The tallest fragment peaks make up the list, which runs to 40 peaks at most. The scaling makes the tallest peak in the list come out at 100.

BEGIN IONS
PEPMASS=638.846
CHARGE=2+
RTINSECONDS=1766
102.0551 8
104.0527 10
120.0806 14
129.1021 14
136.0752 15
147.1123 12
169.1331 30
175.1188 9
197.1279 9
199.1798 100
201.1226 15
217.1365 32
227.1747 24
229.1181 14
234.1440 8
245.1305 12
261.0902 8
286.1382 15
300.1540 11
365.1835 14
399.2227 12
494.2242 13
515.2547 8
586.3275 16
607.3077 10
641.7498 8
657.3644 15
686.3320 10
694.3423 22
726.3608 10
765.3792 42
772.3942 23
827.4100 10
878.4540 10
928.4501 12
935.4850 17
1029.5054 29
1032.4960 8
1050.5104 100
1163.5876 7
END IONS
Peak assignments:
  147.11 y(1) +K
  234.14 y(2) +S
  365.18 y(3) +M
  494.22 y(4) +E
  607.31 y(5) +L
  694.34 y(6) +S
  765.38 y(7) +A
  878.45 y(8) +I
  935.49 y(9) +G
  1050.51 y(10) +N[Deamidated]
  1163.59 y(11) +L
  227.17 b(2) +LL
  399.22 b(4) +N[Deamidated]G
  129.10 y(1)-18
  1032.50 y(10)-18
  199.18 a(2)
  201.12 int. SL
  229.12 int. LN[Deamidated]
  261.09 int. EM
  286.14 int. LN[Deamidated]G
  102.06 imm. E
  104.05 imm. M
Rank 1: LLN[Deamidated]GIASLEMSK - 0.99
Modified residues: deamidation on N3; Molecular formula: C55H97N13O19S; Cleavages seen: 11 of 11; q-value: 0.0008; Precursor neutral mass: 1275.677 Da

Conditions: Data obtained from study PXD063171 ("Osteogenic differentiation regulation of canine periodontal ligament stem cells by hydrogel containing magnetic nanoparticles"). The material is from Canis lupus lupus. Sample details: material: periodontal ligament stem cells. The protease used was trypsin. Acquisition was done on Q Exactive.